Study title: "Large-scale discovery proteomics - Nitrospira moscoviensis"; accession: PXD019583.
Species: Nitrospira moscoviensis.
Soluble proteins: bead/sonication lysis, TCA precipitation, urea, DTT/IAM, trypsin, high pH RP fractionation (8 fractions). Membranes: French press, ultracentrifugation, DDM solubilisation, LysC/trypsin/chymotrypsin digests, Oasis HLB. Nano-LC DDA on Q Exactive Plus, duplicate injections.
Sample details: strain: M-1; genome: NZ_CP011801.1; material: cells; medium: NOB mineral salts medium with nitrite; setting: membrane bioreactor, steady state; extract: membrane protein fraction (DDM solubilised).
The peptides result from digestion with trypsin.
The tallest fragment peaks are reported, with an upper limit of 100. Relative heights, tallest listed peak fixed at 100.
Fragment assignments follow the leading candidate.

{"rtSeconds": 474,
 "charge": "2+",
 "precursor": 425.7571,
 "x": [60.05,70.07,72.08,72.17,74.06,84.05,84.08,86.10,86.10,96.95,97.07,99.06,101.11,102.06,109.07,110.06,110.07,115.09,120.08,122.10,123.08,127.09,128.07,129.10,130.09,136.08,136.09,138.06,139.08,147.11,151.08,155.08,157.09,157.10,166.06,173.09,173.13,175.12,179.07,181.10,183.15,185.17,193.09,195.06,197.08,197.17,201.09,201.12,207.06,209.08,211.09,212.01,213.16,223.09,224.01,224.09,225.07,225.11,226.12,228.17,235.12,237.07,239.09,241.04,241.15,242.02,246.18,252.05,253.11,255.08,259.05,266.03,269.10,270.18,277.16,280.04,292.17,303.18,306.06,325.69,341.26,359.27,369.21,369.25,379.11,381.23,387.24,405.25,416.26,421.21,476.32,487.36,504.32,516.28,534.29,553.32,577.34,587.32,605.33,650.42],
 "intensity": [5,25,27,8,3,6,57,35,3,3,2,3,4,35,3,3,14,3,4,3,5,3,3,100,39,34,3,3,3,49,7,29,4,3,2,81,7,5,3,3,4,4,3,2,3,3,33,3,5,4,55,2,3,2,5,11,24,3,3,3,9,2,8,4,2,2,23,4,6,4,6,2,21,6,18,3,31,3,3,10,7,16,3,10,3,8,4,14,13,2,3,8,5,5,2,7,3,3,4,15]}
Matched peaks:
147.11,y1+ +K
246.18,y2+ +V
359.27,y3+ +I
487.36,y4+ +K
201.09,b2+ +AE
605.33,b5+ +YKI
129.10,y1-H2O+
130.09,y1-NH3+
228.17,y2-H2O+
341.26,y3-H2O+
381.23,y6-H2O++
587.32,b5-H2O+
173.09,a2+
577.34,a5+
405.25,internal-YKI
421.21,internal-EYK
504.32,internal-YKIV
534.29,internal-EYKI
72.08,Imm-V
84.05,Imm-E-H2O
84.08,Imm-K-NH3
86.10,Imm-L/I
101.11,Imm-K
102.06,Imm-E
136.08,Imm-Y
Leading candidate: AEYKIVK
Confidence: almost certain, 99%
Modified residues: none
Elemental formula: C40H67N9O11
Calculated monoisotopic mass: 849.4960 Da
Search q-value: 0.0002
From protein: Multifunctional fusion protein (rplJL, A0A0K2G9H7)
Location: 48-54
Protein's organism: Nitrospira moscoviensis